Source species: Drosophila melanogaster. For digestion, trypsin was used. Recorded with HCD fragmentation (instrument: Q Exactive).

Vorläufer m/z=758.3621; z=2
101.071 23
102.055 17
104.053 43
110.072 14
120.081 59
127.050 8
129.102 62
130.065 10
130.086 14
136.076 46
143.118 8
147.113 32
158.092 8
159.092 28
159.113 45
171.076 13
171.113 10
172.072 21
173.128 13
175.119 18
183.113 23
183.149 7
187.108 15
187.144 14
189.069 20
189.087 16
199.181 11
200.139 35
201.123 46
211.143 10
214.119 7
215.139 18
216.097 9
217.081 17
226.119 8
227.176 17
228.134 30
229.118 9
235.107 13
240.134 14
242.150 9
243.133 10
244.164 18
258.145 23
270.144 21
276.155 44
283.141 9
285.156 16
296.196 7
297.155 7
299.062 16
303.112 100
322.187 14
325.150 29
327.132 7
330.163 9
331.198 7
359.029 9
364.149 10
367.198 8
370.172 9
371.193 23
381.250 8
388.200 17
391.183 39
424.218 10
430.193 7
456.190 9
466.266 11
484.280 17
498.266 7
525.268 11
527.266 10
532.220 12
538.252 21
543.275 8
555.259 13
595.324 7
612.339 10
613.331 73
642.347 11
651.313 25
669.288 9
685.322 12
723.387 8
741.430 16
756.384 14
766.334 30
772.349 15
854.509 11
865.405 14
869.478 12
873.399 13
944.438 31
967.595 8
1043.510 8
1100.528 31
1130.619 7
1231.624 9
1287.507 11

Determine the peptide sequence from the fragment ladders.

The precursor appears at m/z 758.3621 with charge 2+; its neutral mass is 1514.710 Da.

Take water plus a proton (19.018) as the start and read the y series from the C-terminus:
y1 147.113: +128.095 = K
y2 276.155: +129.042 = E
y3 391.183: +115.028 = possibly D
y4 538.252: +147.069 = F
y5 685.322: +147.070 = F
y6 772.349: +87.027 = S
y7 873.399: +101.050 = T
y8 944.438: +71.039 = A
y9 1043.510: +99.072 = V
y10 1100.528: +57.018 = G
The gap from the last y ion to the whole peptide (MH+) is 415.19, which corresponds to a gap of unknown composition

b ions: N-terminus first, starting mass one proton (1.007):
b2 189.069: +188.062 = tentatively G + M, or S + T, order unknown
b3 303.112: +114.043 = N

Given the precursor mass, the b ion at 303.112 and the y ion at 1100.528 break bonds that are 113.08 apart: L/I

So far the sequence reads <gap 188.062>NLGVATSFF<gap 115.028>EK, with masses in place of the unread parts. I and L are not distinguished.

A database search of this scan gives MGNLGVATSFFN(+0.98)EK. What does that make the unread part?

MG weighs 188.062, for the gap of 188.062.
N(+0.98) weighs 115.027, for the gap of 115.028.
Peptide mass: 1514.708 Da (calculated).

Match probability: 99%
Fragment ions: 102.06 -> imm(E); 104.05 -> imm(M); 120.08 -> imm(F); 129.10 -> y1-H2O; 130.09 -> y1-NH3; 147.11 -> y1; 189.07 -> b2; 228.13 -> internal GVA; 258.15 -> y2-H2O; 276.16 -> y2; 285.16 -> internal GNL; 303.11 -> b3; 391.18 -> y3; 456.19 -> b5-NH3; 538.25 -> y4; 555.26 -> b6-NH3; 685.32 -> y5; 772.35 -> y6; 873.40 -> y7; 944.44 -> y8; 1043.51 -> y9; 1100.53 -> y10